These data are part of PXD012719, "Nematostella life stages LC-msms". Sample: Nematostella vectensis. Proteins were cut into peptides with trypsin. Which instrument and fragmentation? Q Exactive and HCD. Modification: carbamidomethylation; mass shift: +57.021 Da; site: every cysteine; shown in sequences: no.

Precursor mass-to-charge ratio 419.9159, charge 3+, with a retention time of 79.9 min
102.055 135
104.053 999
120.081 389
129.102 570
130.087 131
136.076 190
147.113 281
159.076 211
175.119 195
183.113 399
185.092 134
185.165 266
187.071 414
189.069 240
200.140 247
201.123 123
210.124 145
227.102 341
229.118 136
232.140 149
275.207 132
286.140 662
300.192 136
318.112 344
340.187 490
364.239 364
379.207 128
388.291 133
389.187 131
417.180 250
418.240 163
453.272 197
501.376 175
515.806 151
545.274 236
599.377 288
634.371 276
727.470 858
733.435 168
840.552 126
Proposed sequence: QVPSIVSMLRK (confidence 90%)
Molecular formula: C55H100N16O15S; Error: -1.3 ppm; Explained intensity: 28%; Bond coverage: 4 of 10; Species: Nematostella vectensis; Measured neutral mass: 1256.726 Da
Peaks accounted for: y1 (147.113); y5 (634.371); y6 (733.435); y9^2 (515.806); y1-H2O (129.102); y1-NH3 (130.087); b2-H2O (210.124); a2 (200.140); internal SIV (300.192); imm(M) (104.053)